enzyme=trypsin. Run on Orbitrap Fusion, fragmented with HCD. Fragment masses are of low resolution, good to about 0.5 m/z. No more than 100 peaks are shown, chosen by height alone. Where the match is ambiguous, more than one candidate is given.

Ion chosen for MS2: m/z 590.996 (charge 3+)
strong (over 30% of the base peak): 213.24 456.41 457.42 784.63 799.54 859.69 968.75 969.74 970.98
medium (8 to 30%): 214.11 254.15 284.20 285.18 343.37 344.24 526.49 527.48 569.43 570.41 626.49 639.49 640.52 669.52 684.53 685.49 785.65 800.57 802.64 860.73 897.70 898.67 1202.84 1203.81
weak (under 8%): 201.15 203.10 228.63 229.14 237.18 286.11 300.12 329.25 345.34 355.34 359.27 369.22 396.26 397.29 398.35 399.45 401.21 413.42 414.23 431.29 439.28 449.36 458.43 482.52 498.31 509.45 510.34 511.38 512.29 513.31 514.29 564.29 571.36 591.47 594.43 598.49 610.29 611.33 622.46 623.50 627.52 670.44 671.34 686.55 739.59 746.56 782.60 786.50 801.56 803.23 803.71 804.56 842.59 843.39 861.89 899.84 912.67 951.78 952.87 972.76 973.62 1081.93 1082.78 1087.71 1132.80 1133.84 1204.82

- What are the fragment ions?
  m/z 359.27: y3
m/z 456.41: y4
m/z 569.43: y5
m/z 684.53: y6
m/z 799.54: y7
m/z 912.67: y8
m/z 1132.80: y10
m/z 413.42: b4
m/z 526.49: b5
m/z 639.49: b6
m/z 802.64: b7
m/z 859.69: b8
m/z 972.76: b9
m/z 1087.71: b10
m/z 1202.84: b11
m/z 509.45: b5-NH3
m/z 784.63: b7-H2O or y14-H2O^2+
m/z 457.42: y4 iso1
m/z 640.52: b6 iso1
m/z 860.73: b8 iso1
m/z 1133.84: y10 iso1

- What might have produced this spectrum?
  KGVQLLYGLDDLPRPS
ID confidence: 99%

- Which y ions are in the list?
  y3, y4, y5, y6, y7, y8 and y10.

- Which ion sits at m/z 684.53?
  At m/z 684.53 the ion is y6, which denotes the last 6 residues (DLPRPS), charge 1+.

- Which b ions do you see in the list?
  b4, b5, b6, b7, b8, b9, b10 and b11.

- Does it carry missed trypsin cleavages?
  1 altogether: after K1.